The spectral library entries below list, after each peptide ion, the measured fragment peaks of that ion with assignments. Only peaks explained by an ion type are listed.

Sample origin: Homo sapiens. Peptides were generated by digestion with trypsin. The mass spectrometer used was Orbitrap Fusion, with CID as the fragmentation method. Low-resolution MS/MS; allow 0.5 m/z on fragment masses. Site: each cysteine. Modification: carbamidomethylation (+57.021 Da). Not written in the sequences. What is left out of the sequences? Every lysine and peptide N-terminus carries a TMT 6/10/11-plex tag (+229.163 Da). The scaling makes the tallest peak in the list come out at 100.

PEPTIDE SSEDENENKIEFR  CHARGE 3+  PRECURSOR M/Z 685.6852
322.34[27] (y2)
518.49[17] (y6 2+)
533.30[5] (b3)
582.96[3] (y7 2+)
640.06[25] (y8 2+)
648.32[38] (b4)
649.50[8] (b4 isotope)
704.53[50] (y9 2+)
746.54[18] (b9 2+)
777.25[11] (b5)
803.06[16] (b10 2+)
858.79[12] (b11-H2O 2+ or b11-NH3 2+)
867.47[100] (b11 2+)
Confidence: very high

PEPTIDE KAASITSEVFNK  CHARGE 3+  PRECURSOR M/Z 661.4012
365.41[7] (b3 2+)
376.30[10] (y1)
408.92[18] (b4 2+)
465.57[16] (b5 2+)
490.34[21] (y2)
491.29[6] (y2 isotope)
516.12[26] (b6 2+)
550.63[9] (b7-H2O 2+)
559.77[17] (b7 2+)
624.15[100] (b8 2+)
637.37[45] (y3)
638.39[17] (y3 isotope)
655.59[4] (precursor-H2O 3+)
673.71[46] (b9 2+)
736.28[15] (y4)
737.40[9] (y4 isotope)
747.26[22] (b10 2+)
804.02[10] (b11 2+)
865.31[5] (y5)
Confidence: very high